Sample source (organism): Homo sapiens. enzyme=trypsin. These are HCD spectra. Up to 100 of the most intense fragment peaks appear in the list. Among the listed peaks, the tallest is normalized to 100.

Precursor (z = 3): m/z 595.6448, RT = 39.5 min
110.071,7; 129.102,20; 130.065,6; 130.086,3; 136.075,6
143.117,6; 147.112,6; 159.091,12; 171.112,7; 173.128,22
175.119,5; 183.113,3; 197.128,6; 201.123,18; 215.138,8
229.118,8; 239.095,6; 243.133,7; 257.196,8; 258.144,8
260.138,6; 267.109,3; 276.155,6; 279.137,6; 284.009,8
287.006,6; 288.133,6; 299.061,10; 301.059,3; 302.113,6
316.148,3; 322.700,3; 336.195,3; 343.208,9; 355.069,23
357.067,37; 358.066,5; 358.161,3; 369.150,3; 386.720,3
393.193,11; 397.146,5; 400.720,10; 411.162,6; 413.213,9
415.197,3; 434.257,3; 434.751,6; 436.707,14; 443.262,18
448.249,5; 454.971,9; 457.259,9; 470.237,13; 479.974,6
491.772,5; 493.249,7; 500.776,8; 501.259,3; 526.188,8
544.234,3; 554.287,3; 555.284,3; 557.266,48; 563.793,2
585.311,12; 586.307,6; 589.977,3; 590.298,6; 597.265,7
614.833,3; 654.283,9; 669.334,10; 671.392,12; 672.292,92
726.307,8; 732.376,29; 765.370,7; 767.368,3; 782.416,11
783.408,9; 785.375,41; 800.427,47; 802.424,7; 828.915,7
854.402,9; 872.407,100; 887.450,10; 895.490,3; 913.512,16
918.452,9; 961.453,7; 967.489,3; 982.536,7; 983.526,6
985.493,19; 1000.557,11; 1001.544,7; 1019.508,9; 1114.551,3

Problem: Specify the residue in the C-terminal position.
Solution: Lysine, K.

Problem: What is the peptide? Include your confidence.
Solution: KKWDLEISLDSGHEK
Assignment confidence: 99%
Alternative assignments: none close

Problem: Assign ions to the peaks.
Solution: {"y8": 872.407, "y6": 672.292, "y5": 557.266, "b6": 800.427, "y7": 785.375, "internal-IS-CO": 173.128, "b2²⁺": 129.102, "y9": 985.493, "internal-IS": 201.123, "b7": 913.512, "y8²⁺": 436.707, "y4": 470.237, "b5": 671.392, "immonium W": 159.091, "y7²⁺": 393.193, "b6-H2O": 782.416, "b6²⁺": 400.720, "y3": 413.213, "y6-H2O": 654.283, "b6-NH3": 783.408, "b7²⁺": 457.259, "y8-H2O": 854.402, "y2-H2O": 258.144, "internal-DL": 229.118, "b8²⁺": 500.776, "internal-LE-CO": 215.138, "b2": 257.196, "y9²⁺": 493.249, "y14²⁺": 828.915, "immonium H": 110.071, "internal-LE": 243.133, "b8-H2O": 982.536, "internal-WD": 302.113, "internal-SGHE": 411.162, "y2": 276.155, "b8-NH3": 983.526, "y1": 147.112, "y5²⁺": 279.137, "internal-DSGH": 397.146, "b7-H2O²⁺": 448.249, "b8-H2O²⁺": 491.772, "internal-SLD": 316.148, "y7-H2O": 767.368, "internal-HE": 267.109, "b5²⁺": 336.195, "b10²⁺": 614.833, "internal-WDL": 415.197, "internal-IS-H2O": 183.113, "y1-NH3": 130.086, "internal-DLE": 358.161, "y9-H2O": 967.489}

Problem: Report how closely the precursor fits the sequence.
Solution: Referenced to the computed m/z of 595.6441, the error is +1.2 ppm.